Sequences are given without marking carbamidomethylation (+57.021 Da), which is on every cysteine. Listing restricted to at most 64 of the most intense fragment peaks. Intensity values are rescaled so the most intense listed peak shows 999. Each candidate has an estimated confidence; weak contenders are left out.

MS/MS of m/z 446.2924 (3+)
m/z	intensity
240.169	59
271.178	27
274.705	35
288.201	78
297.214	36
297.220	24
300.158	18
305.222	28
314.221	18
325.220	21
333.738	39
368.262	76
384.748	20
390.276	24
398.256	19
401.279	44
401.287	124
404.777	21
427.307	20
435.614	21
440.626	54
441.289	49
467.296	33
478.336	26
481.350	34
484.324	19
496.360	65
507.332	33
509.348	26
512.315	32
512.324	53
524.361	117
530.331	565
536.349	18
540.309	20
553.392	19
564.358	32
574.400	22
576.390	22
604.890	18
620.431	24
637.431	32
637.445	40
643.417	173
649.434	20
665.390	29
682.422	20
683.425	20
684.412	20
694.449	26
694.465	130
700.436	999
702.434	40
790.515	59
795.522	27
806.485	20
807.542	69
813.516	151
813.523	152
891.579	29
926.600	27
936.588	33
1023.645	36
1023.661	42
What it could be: {"KGKPILGLEIIR": "very high, 99%"}
Elemental formula: C62H113N17O15
Error: -3.6 ppm
Backbone bonds with an ion: 10 of 11
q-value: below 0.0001
From protein: DUF2147 domain-containing protein (D1631_06540, A0A3M7L9J9)
Position in protein: 73-84
Protein's organism: Chryseobacterium nematophagum
Neutral mass: 1335.855 Da
Ion assignments: y2-NH3 at 271.178; y2 at 288.201; internal GLE at 300.158; b3 at 314.221; y7-H2O++ at 398.256; y3 at 401.287; p-NH3+++ at 440.626; a5 at 496.360; b5-NH3 at 507.332; y4-H2O at 512.315; y9++ at 512.324; b5 at 524.361; y4 at 530.331; y10++ at 576.390; y11++ at 604.890; b6 at 637.445; y5 at 643.417; y6-H2O at 682.422; b7 at 694.465; y6 at 700.436; b8-NH3 at 790.515; y7-H2O at 795.522; b8 at 807.542; y7 at 813.516; y8 at 926.600; b9 at 936.588; y9 at 1023.661

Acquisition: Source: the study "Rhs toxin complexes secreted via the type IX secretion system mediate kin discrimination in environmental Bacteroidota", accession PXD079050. The biological material was derived from Chryseobacterium nematophagum. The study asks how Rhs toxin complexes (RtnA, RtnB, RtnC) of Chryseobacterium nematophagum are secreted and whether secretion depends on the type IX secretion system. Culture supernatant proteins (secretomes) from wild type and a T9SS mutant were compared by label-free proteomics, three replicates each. Recorded for this sample: material: culture supernatant (secreted proteins); time: overnight culture; extract: TCA precipitation. The proteins underwent trypsin digestion. MS used: timsTOF HT.